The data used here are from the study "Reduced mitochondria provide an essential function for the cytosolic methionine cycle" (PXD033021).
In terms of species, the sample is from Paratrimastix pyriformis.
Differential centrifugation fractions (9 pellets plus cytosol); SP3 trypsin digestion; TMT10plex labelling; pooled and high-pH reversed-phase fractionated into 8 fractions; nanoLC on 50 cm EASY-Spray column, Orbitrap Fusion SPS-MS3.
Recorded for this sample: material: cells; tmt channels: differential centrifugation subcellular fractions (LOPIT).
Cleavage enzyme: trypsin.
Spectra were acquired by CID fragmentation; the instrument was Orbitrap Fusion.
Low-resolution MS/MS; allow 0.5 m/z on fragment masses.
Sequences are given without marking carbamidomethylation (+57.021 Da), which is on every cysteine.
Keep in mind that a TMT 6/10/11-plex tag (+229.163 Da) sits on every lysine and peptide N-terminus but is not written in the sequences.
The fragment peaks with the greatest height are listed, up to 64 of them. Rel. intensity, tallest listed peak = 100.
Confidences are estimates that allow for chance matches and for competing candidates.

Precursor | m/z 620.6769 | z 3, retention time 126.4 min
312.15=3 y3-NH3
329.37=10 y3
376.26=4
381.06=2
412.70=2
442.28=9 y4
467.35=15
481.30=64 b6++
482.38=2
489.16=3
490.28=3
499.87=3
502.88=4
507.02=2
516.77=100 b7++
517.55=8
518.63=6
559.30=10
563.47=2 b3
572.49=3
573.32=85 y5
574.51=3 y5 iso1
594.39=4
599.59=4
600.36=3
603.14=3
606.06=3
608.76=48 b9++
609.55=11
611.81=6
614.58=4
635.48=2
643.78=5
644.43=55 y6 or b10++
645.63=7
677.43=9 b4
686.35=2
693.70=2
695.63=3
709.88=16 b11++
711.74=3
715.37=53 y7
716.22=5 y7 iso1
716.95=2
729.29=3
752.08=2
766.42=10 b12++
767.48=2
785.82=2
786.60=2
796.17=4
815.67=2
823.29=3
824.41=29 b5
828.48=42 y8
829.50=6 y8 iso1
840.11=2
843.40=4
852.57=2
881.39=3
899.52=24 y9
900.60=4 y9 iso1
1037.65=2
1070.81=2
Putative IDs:
#1 YGLNFHAIAAMIPGR, high, 99%
PTMs: only the fixed ones
Formula: C83[13C]4H135N22[15N]O20S
Theoretical neutral mass: 1859.0079 Da
Mass error: +0.5 ppm
Intensity explained: 78%
Cleavages seen: 10 of 14
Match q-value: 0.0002
Protein match: Uncharacterized protein (PAPYR_2587, A0ABQ8USS2)
Position in protein: 136-150
Order not shown by the fragments: Y1-L3, P13-R15